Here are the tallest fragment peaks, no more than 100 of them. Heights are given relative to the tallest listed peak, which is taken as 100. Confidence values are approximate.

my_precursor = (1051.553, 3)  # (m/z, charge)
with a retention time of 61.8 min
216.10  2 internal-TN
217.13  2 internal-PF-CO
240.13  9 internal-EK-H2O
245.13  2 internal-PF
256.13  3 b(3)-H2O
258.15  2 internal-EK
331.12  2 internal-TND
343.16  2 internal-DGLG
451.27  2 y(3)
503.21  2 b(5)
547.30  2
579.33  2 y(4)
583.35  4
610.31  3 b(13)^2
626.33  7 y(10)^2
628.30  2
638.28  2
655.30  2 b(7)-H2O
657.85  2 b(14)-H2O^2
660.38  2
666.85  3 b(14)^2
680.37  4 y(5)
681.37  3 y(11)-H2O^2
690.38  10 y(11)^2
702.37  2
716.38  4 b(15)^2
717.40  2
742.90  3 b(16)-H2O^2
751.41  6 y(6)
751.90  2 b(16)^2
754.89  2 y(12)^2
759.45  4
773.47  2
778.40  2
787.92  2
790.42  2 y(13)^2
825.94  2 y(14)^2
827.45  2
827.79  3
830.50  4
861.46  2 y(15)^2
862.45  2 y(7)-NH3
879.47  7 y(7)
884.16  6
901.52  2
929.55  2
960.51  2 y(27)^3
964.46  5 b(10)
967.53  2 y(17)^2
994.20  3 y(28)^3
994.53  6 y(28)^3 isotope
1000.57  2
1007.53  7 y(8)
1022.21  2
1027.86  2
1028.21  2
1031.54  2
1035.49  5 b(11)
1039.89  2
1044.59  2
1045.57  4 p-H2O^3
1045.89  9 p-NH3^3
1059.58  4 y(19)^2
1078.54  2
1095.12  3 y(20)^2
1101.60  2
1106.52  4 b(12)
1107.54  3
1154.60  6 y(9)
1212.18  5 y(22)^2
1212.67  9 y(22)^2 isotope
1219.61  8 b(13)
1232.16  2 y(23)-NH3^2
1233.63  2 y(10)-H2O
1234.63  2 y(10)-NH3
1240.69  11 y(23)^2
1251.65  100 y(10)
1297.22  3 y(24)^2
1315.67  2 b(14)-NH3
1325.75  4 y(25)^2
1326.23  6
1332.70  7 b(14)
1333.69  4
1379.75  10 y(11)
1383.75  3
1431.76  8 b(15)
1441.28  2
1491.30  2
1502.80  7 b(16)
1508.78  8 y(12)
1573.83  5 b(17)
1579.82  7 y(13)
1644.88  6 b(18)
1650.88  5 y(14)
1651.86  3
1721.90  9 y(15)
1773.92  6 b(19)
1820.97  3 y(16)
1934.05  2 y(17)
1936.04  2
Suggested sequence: ATTNDGLGPHAALLVAAAEKPFQQATQYIR
Est. probability: 99%
Also possible: none
Formula: C140H222N40O43 | Calculated mass: 3151.6414 Da | Bonds covered: 24 of 29 | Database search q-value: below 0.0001 | Protein: alcohol dehydrogenase (FUG_LOCUS474722, A0A2H3HJW1) | Position in protein: 237-266 | Taxon: Gibberella zeae | Neutral mass: 3151.637 Da | Order taken from the database: A1-T2, N4-D5, P9-H10, Y28-R30

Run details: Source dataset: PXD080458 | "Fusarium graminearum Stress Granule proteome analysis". Derived from Fusarium graminearum. Sample details: extract: stress granule-enriched fraction. Protease for the digest: trypsin. Data acquired on Q Exactive.